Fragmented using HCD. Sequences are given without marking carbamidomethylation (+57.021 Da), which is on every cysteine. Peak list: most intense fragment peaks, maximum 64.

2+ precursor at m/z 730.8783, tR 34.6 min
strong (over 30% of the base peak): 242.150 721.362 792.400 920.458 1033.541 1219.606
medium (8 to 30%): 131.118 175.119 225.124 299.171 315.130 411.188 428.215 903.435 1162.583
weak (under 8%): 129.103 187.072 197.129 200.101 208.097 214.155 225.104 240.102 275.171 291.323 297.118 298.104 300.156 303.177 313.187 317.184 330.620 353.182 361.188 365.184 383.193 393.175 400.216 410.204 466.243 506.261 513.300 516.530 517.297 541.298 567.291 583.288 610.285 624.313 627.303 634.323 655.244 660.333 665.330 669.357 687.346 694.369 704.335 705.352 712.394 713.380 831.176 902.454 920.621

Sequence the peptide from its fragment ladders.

The precursor, m/z 730.8783 with charge state 2+, has neutral mass 1459.742 Da.

Reading from the C-terminal end, the y series starts at water plus a proton (19.018):
y1 175.119: +156.101 = R
y2 303.177: +128.058 = Q
y3 466.243: +163.066 = Y
y4 567.291: +101.048 = T
y5 624.313: +57.022 = G
y6 721.362: +97.049 = P
y7 792.400: +71.038 = A
y8 920.458: +128.058 = Q
y9 1033.541: +113.083 = L/I
y10 1162.583: +129.042 = E
y11 1219.606: +57.023 = G
MH+ - last y ion: 241.14 = a gap that may be L/I + Q (this step gives no order)

Take a proton (1.007) as the start and read the b series from the N-terminus:
b2 242.150: +241.143 = a gap that may be L/I + Q (this step gives no order)
b3 299.171: +57.021 = G
b4 428.215: +129.044 = E
b5 541.298: +113.083 = L/I
b6 669.357: +128.059 = Q

These singly charged ions give only part of the sequence: {241.143}GELQAPGTYQR. L stands for leucine or isoleucine, which have the same mass.

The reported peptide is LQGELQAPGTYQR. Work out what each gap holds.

Gap 241.143 -> LQ (241.143)
Peptide mass: 1459.742 Da (calculated).

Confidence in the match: 99%
Marked peaks:
  175.119 y1+
  303.177 y2+
  466.243 y3+
  567.291 y4+
  624.313 y5+
  721.362 y6+
  361.188 y6++
  792.400 y7+
  920.458 y8+
  1033.541 y9+
  1162.583 y10+
  1219.606 y11+
  242.150 b2+
  299.171 b3+
  428.215 b4+
  541.298 b5+
  669.357 b6+
  704.335 y6-NH3+
  902.454 y8-H2O+
  903.435 y8-NH3+
  665.330 y12-H2O++
  225.124 b2-NH3+
  410.204 b4-H2O+
  411.188 b4-NH3+
  214.155 a2+
  400.216 a4+
  513.300 a5+
  187.072 int(GE)
  200.101 int(QA)
  297.118 int(QGE-H2O)
  300.156 int(GEL)
  313.187 int(LQA)
  315.130 int(QGE)
  393.175 int(TYQ)